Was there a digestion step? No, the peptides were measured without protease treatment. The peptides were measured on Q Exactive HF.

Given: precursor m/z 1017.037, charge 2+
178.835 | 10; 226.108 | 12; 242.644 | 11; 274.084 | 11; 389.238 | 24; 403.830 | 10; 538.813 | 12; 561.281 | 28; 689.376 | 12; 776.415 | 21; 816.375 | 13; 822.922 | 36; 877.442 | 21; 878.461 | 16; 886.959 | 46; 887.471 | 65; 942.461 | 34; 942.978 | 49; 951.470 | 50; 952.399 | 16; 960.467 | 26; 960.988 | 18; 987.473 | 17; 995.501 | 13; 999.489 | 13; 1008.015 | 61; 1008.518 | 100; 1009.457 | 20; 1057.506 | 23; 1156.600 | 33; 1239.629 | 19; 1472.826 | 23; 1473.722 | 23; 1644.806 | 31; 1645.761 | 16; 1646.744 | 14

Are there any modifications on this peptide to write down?
No, there is none to report.

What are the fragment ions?
389.238 is y3 +KEL | 561.281 is y5 +GD | 689.376 is y6 +K | 776.415 is y7 +S | 877.442 is y8 +T | 816.375 is b6 | 1057.506 is b8 +KL | 1156.600 is b9 +V | 1472.826 is b12 +TSK | 1644.806 is b14 +GD | 822.922 is b14 2+ | 886.959 is b15 2+ +K | 951.470 is b16 2+ +E | 1239.629 is b10-H2O | 878.461 is b15-NH3 2+ | 942.461 is b16-H2O 2+ | 942.978 is b16-NH3 2+ | 1008.015 is precursor-H2O 2+ | 1008.518 is precursor-NH3 2+ | 887.471 is b15 2+ isotope

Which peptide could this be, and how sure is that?
REYHTEKLVTSKGDKEL - near certain

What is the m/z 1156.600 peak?
The ion b9 accounts for m/z 1156.600: the first 9 residues (REYHTEKLV), charge 1+.

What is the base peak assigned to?
The peak at m/z 1008.518 is assigned to precursor-NH3 2+, which represents the whole peptide after loss of ammonia.